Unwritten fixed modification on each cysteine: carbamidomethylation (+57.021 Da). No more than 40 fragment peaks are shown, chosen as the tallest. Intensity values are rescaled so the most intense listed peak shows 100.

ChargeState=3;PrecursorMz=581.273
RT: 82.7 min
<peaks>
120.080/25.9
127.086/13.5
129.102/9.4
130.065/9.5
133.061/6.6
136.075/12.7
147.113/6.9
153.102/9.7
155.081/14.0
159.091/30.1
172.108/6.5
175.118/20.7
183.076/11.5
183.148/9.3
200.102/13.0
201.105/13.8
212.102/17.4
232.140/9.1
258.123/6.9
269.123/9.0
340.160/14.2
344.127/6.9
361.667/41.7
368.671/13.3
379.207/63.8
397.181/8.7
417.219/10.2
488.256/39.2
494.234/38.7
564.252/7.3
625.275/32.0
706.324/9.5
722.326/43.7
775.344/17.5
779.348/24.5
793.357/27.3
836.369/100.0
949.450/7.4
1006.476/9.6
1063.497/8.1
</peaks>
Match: AQGGPGGGPGGLGGPMDFGR
Confidence: secure
Alternatives: none found
Bond coverage: 12 of 19
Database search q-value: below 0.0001
Observed mass: 1740.797 Da
Residues whose order the peaks leave open: A1-Q2, G3-P9
Peaks accounted for: y8 (836.369); y3 (379.207); y6 (722.326); y6++ (361.667); y4 (494.234); y5 (625.275); b11 (793.357); Imm-F (120.080); y7 (779.348); y1 (175.118); b11-H2O (775.344); int GGP (212.102); int QGGP (340.160); int GP (155.081); int GP-CO (127.086); b2 (200.102); b2-NH3 (183.076); y10 (1006.476); y16-NH3++ (706.324); y2 (232.140); int GGPG (269.123); y11 (1063.497); y9 (949.450); b8-H2O (564.252); int PMD (344.127); a2 (172.108)

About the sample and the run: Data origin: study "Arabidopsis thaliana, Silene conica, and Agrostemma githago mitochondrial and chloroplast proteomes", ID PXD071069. Sample conditions: organism: Arabidopsis thaliana; strain: Col-0; material: purified chloroplasts from rosette leaves; time: about 9 weeks after sowing; medium: potting mix, short day (10 h light); extract: PreOmics iST lysis, S-trap tryptic digest. The digestion used trypsin. Setup: Q Exactive HF, HCD.